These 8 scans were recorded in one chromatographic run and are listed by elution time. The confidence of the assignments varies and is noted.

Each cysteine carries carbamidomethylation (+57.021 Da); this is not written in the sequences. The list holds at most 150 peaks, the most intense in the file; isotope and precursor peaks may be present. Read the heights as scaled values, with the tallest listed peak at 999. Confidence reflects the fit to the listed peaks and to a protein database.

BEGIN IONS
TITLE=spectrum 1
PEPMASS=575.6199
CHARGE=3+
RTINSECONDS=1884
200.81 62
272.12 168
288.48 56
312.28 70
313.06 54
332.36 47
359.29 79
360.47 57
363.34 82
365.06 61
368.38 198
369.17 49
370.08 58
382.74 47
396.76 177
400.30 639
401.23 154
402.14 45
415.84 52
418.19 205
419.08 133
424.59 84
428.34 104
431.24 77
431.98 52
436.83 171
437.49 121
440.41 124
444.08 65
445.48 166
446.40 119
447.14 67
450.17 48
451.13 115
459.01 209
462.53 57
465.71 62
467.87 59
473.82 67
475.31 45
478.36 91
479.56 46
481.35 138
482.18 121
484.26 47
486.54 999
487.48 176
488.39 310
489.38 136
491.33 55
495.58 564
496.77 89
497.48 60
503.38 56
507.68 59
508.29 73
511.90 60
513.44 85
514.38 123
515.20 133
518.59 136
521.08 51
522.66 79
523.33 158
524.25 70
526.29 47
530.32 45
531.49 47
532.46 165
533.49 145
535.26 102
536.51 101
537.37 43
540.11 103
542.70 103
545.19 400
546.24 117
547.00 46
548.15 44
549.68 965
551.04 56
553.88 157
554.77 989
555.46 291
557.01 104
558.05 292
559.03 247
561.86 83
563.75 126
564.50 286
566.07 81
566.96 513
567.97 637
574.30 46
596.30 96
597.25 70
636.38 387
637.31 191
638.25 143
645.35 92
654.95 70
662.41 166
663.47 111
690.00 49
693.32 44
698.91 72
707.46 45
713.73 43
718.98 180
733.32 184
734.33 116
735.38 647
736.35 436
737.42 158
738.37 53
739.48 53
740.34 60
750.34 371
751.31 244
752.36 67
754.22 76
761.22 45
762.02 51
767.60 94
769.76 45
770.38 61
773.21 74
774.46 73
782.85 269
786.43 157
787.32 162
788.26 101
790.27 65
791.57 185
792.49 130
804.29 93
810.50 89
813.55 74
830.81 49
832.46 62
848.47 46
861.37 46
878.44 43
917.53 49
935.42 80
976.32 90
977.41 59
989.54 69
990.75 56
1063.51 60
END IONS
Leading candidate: RFM(+15.99)GQNPSEFDPRK 0.90
Error: +16.1 ppm
Explained intensity: 17%
Stretches of unproven order: R1-M3, P12-K14
Explained peaks:
400.30  y3 +PRK
515.20  y4 +D
662.41  y5 +F
791.57  y6 +E
878.44  y7 +S
488.39  y8^2 +P
545.19  y9^2 +N
451.13  b3 +RFM(+15.99)
508.29  b4 +G
636.38  b5 +Q
750.34  b6 +N
424.59  b7^2 +P
1063.51  b9 +SE
532.46  b9^2
733.32  b6-NH3
401.23  y3 isotope
637.31  b5 isotope

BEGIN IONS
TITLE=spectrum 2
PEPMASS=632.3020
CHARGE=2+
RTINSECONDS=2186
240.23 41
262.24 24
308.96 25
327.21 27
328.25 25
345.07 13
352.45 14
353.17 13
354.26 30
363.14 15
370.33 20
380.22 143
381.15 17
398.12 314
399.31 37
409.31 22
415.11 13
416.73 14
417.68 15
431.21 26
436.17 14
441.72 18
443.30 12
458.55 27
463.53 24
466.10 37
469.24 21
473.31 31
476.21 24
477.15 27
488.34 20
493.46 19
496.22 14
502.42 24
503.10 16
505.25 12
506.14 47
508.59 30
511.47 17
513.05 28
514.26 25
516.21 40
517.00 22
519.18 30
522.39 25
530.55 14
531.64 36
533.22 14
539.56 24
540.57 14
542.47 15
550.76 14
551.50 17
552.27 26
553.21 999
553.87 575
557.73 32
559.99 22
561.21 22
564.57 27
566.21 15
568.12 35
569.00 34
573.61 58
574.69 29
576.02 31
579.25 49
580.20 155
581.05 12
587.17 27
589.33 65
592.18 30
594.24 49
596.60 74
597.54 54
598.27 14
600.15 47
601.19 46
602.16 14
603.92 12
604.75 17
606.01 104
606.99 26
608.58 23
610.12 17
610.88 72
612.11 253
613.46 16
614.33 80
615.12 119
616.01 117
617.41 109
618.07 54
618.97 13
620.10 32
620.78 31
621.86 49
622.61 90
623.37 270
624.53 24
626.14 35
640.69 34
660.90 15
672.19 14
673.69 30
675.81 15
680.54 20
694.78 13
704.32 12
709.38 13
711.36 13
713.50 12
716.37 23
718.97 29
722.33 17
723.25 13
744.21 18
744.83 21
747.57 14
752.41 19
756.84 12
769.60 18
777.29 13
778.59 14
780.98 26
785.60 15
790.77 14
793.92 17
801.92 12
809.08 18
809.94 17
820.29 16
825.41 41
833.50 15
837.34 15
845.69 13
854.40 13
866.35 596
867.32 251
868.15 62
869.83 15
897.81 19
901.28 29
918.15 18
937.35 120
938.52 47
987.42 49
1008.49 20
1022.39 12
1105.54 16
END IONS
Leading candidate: GTPAAPE(+14.02)CGFSR 0.90
Error: +14.3 ppm
Explained intensity: 39%
Stretches of unproven order: G1-T2, P6-E7, S11-R12
Explained peaks:
262.24  y2 +SR
409.31  y3 +F
466.10  y4 +G
626.14  y5 +C
866.35  y7 +PE(+14.02)
937.35  y8 +A
1008.49  y9 +A
553.21  y10^2 +P
327.21  b4
398.12  b5 +A
380.22  b5-H2O
477.15  b6-H2O
623.37  parent-H2O^2
381.15  b5-H2O isotope
399.31  b5 isotope
867.32  y7 isotope
938.52  y8 isotope

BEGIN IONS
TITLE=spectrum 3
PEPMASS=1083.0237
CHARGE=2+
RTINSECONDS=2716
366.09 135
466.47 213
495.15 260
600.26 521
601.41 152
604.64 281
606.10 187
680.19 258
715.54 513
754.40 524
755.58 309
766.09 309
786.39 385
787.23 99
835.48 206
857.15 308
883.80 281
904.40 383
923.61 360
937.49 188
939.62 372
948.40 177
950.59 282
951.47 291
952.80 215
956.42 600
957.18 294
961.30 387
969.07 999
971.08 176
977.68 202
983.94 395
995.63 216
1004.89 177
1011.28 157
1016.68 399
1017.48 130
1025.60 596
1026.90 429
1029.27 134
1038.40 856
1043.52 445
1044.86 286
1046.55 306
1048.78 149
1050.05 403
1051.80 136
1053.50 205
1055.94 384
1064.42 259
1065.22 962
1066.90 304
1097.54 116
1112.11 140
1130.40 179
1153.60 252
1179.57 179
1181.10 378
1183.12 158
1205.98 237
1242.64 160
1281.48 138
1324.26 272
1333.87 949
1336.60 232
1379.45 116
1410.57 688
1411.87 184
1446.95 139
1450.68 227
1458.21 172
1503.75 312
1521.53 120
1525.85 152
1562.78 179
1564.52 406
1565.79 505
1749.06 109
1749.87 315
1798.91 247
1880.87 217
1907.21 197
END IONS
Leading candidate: LDHEMQEETQHADALLQR via the M+1 peak 0.90
Explained intensity: 20%
Stretches of unproven order: L1-H3, M5-Q6, E8-Q10, A14-R18
Explained peaks:
600.26  y5
715.54  y6 +D
786.39  y7 +A
923.61  y8 +H
1281.48  y11 +ETQ
1410.57  y12 +E
835.48  y14^2 +MQ
1798.91  y15 +E
366.09  b3 +LDH
495.15  b4 +E
754.40  b6 +MQ
1564.52  b13
601.41  y5 isotope
755.58  b6 isotope
787.23  y7 isotope

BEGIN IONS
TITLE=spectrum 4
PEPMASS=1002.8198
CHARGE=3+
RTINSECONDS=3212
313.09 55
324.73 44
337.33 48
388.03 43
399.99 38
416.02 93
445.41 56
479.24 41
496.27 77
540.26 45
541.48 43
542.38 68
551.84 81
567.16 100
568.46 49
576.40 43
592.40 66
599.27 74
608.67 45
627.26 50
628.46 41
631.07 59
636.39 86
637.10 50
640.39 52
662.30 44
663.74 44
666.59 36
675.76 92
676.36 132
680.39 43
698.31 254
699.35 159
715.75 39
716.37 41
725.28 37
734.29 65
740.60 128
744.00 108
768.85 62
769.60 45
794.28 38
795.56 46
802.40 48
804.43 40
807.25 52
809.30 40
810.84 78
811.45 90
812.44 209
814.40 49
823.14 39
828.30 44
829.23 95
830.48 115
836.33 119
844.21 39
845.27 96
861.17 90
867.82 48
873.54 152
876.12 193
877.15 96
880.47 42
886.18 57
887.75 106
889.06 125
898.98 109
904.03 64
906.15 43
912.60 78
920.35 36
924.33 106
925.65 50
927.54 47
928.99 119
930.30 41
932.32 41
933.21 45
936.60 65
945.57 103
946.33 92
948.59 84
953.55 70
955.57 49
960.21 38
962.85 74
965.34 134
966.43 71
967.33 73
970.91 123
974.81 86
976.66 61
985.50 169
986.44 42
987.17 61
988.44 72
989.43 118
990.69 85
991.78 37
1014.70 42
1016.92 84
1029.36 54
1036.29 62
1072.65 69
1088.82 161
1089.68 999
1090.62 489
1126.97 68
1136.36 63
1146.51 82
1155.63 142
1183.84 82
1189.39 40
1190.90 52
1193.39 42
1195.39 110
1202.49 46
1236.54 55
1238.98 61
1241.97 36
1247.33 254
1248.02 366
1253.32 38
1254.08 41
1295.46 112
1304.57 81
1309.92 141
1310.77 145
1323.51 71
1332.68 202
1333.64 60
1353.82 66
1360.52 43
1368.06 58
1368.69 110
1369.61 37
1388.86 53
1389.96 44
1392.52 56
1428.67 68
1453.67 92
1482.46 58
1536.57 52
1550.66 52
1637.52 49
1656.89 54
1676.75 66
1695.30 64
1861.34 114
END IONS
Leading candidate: SAIAGLNAMPPKGTCADCSDDELKDAIGK via the M+1 peak 0.85; SAIAGLN(+0.98)AMPPKGTCADCSDDELKDAIGK 0.15
The 1 Da shift has two readings: isotope or deamidation.
Explained intensity: 11%
Stretches of unproven order: S1-L6, M9-C15, A16-D17, C18-D20, E22-K29
Explained peaks (top candidate):
873.54  y8
988.44  y9 +D
675.76  y12^2 +CSD
1536.57  y14 +AD
768.85  y14^2
1247.33  y23^2
627.26  b7
698.31  b8 +A
680.39  b8-H2O
811.45  b9-H2O
812.44  b9-NH3
1309.92  b25^2 or b14

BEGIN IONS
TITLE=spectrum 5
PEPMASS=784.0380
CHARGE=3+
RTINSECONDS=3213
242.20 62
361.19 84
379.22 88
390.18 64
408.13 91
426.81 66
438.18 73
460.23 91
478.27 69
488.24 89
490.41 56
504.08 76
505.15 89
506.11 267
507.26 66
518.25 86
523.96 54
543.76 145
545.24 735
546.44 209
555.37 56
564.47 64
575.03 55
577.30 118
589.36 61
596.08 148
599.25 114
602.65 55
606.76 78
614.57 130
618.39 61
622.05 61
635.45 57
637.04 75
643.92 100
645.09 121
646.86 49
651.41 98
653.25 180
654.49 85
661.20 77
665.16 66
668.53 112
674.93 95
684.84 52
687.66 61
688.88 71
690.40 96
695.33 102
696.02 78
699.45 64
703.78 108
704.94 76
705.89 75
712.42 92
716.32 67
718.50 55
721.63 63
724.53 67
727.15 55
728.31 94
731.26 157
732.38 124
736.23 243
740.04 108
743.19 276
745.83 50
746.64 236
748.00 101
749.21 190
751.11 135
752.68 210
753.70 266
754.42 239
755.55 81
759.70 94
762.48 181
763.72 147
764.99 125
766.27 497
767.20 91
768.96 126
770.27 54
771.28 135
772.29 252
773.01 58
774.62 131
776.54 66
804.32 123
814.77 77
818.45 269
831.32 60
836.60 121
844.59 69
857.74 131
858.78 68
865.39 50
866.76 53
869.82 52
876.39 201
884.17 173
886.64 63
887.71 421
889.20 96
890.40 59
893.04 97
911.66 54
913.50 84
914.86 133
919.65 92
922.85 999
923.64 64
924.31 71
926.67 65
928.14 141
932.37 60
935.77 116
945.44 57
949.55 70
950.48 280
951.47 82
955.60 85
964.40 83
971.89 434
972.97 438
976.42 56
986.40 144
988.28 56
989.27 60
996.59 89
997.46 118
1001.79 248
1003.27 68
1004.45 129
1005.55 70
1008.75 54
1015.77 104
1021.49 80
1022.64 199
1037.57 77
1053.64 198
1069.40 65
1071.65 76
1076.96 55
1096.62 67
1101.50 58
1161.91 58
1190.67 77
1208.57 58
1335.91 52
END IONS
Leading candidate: GDAYVASDVGQHQMFAAQYYK via the M+1 peak 0.50; M(+15.99)EAAKDPESFLEPDLDFHSR 0.15
More than one peptide fits the precursor and some of the fragments.
Explained peaks (top candidate):
743.19  y6
1021.49  y8 +MF
643.92  y10^2 +HQ
922.85  y16^2
971.89  y17^2 +V
1053.64  y18^2 +Y
506.11  b5
577.30  b6 +A
1004.45  y8-NH3
488.24  b5-H2O
507.26  b5 isotope
1005.55  y8-NH3 isotope

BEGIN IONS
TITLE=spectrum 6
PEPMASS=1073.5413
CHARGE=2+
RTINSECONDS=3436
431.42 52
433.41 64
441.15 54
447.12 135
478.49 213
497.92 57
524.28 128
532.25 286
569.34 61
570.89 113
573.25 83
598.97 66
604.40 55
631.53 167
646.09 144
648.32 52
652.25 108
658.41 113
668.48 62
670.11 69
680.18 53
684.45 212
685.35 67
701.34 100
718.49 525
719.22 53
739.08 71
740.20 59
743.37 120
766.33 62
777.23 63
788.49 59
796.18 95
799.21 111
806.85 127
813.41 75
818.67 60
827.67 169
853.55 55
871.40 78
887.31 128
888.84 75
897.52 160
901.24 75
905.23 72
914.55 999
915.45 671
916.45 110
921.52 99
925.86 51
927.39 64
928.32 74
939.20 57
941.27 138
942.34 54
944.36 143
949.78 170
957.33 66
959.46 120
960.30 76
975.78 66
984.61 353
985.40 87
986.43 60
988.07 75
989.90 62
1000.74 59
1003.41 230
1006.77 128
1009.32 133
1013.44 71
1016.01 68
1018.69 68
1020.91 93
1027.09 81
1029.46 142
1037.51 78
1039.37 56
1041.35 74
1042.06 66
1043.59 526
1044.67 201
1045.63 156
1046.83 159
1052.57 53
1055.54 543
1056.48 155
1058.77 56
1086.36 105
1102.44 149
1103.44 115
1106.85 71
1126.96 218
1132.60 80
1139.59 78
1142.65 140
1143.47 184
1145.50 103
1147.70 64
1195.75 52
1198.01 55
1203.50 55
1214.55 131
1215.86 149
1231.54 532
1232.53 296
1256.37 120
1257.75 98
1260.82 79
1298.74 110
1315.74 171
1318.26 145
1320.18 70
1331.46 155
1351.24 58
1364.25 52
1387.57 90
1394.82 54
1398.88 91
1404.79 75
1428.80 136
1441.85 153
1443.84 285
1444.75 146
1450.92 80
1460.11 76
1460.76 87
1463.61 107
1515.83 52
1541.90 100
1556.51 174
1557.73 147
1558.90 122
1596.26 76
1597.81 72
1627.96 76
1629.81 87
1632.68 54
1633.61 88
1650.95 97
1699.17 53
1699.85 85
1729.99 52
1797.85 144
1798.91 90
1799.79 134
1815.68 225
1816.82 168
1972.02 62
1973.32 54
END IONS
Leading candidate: M(+15.99)TVVAADGQNVEPVSVDELR via the M+1 peak 0.95
Explained intensity: 31%
Stretches of unproven order: M1-V3, A6-D7, G8-N10, P13-V14, S15-V16, D17-R20
Explained peaks:
532.25  y4
718.49  y6 +SV
914.55  y8 +PV
1043.59  y9 +E
1142.65  y10 +V
1441.85  y13 +GQN
1627.96  y15 +AD
1797.85  y17 +VA
447.12  b4
1003.41  b10
1102.44  b11 +V
1231.54  b12 +E
701.34  y6-NH3
897.52  y8-NH3
743.37  b8-H2O
871.40  b9-H2O
1214.55  b12-NH3
915.45  y8 isotope
1044.67  y9 isotope
1103.44  b11 isotope
1232.53  b12 isotope
1798.91  y17 isotope

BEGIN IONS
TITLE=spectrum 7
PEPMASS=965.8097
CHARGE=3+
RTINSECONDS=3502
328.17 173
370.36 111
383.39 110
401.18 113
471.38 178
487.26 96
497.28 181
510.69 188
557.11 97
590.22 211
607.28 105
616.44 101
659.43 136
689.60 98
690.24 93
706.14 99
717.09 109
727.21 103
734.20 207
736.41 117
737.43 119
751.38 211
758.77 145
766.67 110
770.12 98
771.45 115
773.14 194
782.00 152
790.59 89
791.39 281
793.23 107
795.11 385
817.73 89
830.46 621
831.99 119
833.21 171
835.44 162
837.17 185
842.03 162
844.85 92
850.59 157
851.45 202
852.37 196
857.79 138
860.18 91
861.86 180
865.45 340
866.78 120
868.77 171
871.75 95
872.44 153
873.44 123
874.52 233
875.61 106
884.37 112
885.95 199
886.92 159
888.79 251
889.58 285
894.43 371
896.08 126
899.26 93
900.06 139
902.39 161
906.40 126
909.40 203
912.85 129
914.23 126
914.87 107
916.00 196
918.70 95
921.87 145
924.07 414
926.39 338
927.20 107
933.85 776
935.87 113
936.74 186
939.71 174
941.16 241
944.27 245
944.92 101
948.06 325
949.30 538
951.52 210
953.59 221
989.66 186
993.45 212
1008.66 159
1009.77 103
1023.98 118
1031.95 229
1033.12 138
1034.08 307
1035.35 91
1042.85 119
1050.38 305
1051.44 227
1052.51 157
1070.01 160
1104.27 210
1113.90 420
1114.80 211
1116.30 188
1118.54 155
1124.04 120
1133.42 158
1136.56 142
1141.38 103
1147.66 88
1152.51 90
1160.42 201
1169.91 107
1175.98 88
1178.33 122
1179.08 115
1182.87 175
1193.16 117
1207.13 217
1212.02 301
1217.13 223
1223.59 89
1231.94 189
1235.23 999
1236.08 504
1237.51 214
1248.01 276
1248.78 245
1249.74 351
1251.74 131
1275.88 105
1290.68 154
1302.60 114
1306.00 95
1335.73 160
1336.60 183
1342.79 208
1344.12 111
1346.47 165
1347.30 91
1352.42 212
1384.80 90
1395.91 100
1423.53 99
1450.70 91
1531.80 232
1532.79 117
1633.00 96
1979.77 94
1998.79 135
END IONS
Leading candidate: DVLVNEYGVEGNRVDSVGYGESRPVAD 0.99
Error: +13.5 ppm
Explained intensity: 21%
Stretches of unproven order: D1-V2, G8-E10, G11-R13, V14-V17, Y19-S22, P24-V25, A26-D27
Explained peaks:
401.18  y4
557.11  y5 +R
993.45  y9
1050.38  y10 +G
1450.70  y14
889.58  y17^2 +GNR
1031.95  y20^2 +GVE
1113.90  y21^2 +Y
1178.33  y22^2 +E
1235.23  y23^2 +N
894.43  y25^3 +LV
328.17  b3 +DVL
1118.54  b10
1248.01  b23^2
1346.47  b25^2 +PV
795.11  y15-H2O^2
872.44  b8-H2O
773.14  b14^2 or y7
830.46  y8 or b15^2
1051.44  y10 isotope

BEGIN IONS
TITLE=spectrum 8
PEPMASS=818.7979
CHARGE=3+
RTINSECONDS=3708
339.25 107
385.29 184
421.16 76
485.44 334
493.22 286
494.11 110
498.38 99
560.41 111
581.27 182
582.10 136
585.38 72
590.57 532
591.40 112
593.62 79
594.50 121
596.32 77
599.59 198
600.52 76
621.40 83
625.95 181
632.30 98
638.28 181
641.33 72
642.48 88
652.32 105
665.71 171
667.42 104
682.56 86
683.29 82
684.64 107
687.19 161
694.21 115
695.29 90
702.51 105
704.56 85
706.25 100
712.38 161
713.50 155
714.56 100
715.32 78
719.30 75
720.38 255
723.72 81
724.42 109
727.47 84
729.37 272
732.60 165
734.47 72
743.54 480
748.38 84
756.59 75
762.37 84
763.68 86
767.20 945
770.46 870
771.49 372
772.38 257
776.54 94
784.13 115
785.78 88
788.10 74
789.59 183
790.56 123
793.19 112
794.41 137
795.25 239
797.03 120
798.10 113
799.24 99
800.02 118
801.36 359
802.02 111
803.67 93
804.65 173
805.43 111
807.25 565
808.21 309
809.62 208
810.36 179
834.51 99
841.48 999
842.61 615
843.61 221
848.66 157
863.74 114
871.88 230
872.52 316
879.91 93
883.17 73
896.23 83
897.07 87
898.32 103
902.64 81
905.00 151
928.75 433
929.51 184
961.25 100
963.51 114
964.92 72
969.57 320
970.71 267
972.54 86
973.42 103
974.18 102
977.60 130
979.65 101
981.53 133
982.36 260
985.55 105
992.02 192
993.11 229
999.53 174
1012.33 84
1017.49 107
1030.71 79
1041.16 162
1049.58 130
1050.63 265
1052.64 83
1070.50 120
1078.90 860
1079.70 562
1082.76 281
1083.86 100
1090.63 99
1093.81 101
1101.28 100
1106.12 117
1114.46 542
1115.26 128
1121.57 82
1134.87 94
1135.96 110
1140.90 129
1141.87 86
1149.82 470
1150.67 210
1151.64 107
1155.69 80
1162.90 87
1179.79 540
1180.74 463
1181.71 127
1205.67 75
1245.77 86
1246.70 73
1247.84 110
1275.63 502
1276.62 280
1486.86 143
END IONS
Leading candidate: GVAAGDQLISGVNAPIKAGNTLPLR and a sodium ion in place of a proton (+21.982 Da), position not fixed by the fragments 0.90
Explained peaks:
385.29  y3 +PLR
498.38  y4 +L
770.46  y7 +GNT
841.48  y8 +A
421.16  y8^2
969.57  y9 +K
485.44  y9^2
1082.76  y10 +I
1179.79  y11 +P
590.57  y11^2
625.95  y12^2 +A
732.60  y14^2 +VN
804.65  y16^2 +SG
981.53  y19^2 +QLI
1078.90  y21^2 +GD(+21.98)
1114.46  y22^2 +A
1149.82  y23^2 +A
767.20  y23^3
493.22  b6
1090.63  b12
1275.63  b14 +NA
638.28  b14^2
743.54  b16^2 +PI
807.25  b17^2 +K
928.75  b20^2 +AGN
494.11  b6 isotope
771.49  y7 isotope
842.61  y8 isotope
1083.86  y10 isotope
1180.74  y11 isotope
1276.62  b14 isotope

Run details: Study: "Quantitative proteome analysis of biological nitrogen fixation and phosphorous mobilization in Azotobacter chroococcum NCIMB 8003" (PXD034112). Experimental condition: organism: Azotobacter chroococcum; strain: NCIMB 8003; material: cells. The proteins underwent trypsin digestion. Spectra were recorded on Orbitrap Fusion using CID fragmentation. Fragment tolerance: 0.5 m/z.